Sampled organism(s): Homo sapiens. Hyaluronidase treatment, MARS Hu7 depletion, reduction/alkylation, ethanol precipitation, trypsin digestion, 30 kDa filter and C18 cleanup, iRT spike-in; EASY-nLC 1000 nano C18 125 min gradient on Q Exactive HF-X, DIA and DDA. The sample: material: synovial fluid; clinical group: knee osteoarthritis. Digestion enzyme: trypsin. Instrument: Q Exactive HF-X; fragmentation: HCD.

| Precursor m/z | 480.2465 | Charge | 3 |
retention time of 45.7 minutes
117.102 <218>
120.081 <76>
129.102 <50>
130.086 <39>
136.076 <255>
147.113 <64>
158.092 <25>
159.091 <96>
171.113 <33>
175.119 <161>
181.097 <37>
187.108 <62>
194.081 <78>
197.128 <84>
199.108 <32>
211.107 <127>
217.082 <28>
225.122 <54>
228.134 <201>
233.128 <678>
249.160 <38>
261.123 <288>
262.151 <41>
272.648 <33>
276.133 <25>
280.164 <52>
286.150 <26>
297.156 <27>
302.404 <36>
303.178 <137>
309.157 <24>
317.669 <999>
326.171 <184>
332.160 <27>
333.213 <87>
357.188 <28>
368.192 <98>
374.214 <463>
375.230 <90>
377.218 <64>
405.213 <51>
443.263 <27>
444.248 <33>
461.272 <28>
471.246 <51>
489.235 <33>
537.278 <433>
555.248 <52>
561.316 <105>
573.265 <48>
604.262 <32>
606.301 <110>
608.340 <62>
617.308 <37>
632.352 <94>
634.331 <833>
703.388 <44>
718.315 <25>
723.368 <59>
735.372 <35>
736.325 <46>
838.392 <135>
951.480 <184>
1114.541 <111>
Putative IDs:
  VQPYLDDFQK(cm)K, 0.75
  anything else, 0.25
Labelled peaks:
- immonium Y, 136.076
- b2, 228.134
- y7, 951.480
- y6, 838.392
- b2-NH3, 211.107
- y8, 1114.541
- y9^2, 606.301
- y2, 333.213
- immonium F, 120.081
- y1, 147.113
- y4, 608.340
- y5, 723.368
- y1-H2O, 129.102
- y1-NH3, 130.086
- int(PYLD), 489.235
- y3-NH3, 444.248
- int(PYLDD), 604.262
- y3, 461.272
- y3-H2O, 443.263